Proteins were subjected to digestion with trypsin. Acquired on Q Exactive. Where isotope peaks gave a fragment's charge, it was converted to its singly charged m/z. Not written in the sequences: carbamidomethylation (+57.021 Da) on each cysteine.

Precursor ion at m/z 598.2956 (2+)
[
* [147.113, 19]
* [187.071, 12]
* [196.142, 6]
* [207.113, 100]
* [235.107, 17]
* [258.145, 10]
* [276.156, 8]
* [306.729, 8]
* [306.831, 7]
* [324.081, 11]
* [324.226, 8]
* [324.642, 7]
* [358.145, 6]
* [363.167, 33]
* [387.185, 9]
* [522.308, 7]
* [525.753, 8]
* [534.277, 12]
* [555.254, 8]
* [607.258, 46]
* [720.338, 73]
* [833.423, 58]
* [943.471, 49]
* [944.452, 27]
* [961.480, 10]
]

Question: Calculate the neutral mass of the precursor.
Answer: In daltons, 1194.577, from (m/z − 1.00728) × 2.

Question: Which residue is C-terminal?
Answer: Lysine (K)

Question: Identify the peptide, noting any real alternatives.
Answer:
  AYQILSDEEK - near certain, 99%

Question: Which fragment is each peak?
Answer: y1 = 147.11, a2 = 207.11, b2 = 235.11, y2-18 = 258.15, y2 = 276.16, b3 = 363.17, y3-18 = 387.19, y5 = 607.26, y6 = 720.34, y7 = 833.42, y8-18 = 943.47, y8-17 = 944.45, y8 = 961.48

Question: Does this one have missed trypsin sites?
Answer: No site was missed.